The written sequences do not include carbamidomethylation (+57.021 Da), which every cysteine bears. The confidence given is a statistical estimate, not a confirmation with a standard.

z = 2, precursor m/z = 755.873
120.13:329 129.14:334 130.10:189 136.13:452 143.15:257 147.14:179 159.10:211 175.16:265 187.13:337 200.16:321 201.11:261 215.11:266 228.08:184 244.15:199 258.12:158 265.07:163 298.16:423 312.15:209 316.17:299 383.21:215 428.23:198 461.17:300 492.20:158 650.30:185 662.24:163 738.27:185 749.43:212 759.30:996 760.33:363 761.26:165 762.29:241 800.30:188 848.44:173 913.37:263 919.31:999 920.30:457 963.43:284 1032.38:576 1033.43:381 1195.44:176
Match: DVTYLCPFSGPVR
Chance of being right: 0.99
Modified residues: only the fixed ones
Calculated mass: 1509.7286 Da
Matched intensity: 59%
Bonds covered: 8 of 12
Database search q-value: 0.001
From protein: phosphatidylinositol-3,5-bisphosphate 3-phosphatase (A0A913Y6S5)
Peak assignments:
- y8, 919.31
- y7, 759.30
- y9, 1032.38
- y8+i, 920.30
- imm. Y, 136.13
- b3-H2O, 298.16
- y9+i, 1033.43
- y7+i, 760.33
- a2, 187.13
- imm. F, 120.13
- b4-H2O, 461.17
- b3, 316.17
- b2, 215.11
- y1, 175.16
- y4, 428.23
- y10, 1195.44
- y6, 662.24

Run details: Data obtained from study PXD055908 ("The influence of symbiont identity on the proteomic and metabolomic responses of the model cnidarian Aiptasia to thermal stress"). Taxon: Exaiptasia diaphana. The sample: material: host tissue fraction (symbionts removed). The digesting enzyme was trypsin. Fragmentation was carried out by HCD, with Orbitrap Fusion Lumos as the instrument. Fragment m/z values are accurate only to about 0.5.